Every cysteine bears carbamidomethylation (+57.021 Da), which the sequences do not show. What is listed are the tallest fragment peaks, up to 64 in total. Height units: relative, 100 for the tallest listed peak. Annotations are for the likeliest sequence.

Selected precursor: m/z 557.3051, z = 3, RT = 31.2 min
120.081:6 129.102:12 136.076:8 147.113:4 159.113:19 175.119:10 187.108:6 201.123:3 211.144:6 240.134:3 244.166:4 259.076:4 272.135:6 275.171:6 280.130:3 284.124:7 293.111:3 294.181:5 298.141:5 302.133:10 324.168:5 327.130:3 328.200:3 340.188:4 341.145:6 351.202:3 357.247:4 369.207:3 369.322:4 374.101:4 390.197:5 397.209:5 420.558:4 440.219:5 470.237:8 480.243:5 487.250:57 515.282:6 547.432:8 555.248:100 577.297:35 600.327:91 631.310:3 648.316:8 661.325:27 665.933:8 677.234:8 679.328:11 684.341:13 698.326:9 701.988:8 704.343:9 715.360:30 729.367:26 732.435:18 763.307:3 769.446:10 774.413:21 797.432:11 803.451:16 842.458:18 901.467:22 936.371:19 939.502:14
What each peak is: y1 = 175.119, y6 = 661.325, y7 = 774.413, b2 = 187.108, b3 = 324.168, b7 = 684.341, b8 = 797.432, a2 = 159.113, imm F = 120.081
Proposed peptide: VSHVGFGLVLGEDGKR
Assignment confidence: 90%
Formula: C74H120N22O22 | Calculated monoisotopic mass: 1668.8948 Da | Error: -0.8 ppm | Bonds covered: 7 of 15 | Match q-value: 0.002 | Taxon: Chlamydomonas reinhardtii | Measured neutral mass: 1668.893 Da | Residues the ladder does not order: V1-S2, V4-G7, G11-K15

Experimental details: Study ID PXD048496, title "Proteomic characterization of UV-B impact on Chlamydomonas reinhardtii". The biological source of the sample is Chlamydomonas reinhardtii. Sample details: material: cells, membrane-enriched pellet; treatment: UV-B; time: 16 h; medium: High Salt Medium. The protease here was trypsin. MS instrument: Q Exactive HF.